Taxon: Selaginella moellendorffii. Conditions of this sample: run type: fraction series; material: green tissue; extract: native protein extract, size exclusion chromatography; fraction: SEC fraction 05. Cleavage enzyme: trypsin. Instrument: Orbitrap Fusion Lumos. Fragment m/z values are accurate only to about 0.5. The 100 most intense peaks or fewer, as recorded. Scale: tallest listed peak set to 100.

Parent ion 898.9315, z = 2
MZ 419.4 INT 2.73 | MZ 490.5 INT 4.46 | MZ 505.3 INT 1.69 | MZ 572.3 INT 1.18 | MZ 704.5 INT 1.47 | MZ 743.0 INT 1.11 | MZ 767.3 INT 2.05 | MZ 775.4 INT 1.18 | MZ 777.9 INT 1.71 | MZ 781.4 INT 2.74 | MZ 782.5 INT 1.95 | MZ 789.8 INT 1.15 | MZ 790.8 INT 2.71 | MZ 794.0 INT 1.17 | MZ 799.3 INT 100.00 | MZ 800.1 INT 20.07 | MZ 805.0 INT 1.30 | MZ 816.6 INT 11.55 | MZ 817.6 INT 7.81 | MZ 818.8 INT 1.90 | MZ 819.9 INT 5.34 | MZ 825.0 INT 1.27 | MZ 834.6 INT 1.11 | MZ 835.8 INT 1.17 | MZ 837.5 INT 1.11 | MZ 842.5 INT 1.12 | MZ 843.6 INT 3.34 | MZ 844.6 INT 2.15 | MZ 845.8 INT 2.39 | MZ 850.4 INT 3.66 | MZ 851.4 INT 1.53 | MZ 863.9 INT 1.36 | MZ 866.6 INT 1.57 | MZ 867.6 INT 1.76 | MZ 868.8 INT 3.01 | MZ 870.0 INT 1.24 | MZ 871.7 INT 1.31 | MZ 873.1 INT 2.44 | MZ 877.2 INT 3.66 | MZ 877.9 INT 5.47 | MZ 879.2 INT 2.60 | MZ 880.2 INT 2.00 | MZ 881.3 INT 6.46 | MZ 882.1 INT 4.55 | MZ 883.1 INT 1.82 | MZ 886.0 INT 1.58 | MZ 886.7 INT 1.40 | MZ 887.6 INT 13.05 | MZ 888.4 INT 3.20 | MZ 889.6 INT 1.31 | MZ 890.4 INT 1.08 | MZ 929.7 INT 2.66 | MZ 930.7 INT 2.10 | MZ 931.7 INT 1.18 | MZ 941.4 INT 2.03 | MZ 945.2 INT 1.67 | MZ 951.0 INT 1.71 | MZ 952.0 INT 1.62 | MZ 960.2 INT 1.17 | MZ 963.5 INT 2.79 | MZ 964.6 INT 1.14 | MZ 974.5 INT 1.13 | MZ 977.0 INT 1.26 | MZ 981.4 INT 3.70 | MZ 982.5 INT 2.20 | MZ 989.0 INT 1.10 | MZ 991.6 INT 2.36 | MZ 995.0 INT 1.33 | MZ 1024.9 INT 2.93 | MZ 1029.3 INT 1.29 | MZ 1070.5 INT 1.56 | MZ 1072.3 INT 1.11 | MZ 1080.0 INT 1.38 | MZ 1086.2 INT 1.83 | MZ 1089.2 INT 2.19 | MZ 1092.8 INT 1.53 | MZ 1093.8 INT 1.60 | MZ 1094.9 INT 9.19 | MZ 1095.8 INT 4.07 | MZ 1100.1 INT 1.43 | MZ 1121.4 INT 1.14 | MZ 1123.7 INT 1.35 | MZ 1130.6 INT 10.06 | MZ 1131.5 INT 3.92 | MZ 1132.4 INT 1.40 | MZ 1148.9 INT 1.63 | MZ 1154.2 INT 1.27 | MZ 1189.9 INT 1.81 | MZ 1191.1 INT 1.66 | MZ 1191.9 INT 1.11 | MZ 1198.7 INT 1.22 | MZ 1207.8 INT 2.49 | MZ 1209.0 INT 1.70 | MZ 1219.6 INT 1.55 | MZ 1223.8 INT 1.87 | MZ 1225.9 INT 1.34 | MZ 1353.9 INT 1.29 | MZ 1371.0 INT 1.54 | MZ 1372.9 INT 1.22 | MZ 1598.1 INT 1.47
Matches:
1. SIPEYDYLPFFYSR 0.99
Formula: C88H117N17O24; Calculated monoisotopic mass: 1795.8457 Da; Precursor error: +1.5 ppm; Explained intensity: 38%; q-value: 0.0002; Stretches of unproven order: S1-I2, P3-Y7, P9-R14
Interpreted peaks:
y12++	799.3
y6+	816.6
y6+ 13C	817.6
b7-H2O+	850.4
b7-H2O+ 13C	851.4
y7+	929.7
b8-H2O+	963.5
b8-H2O+ 13C	964.6
b8+	981.4
b8+ 13C	982.5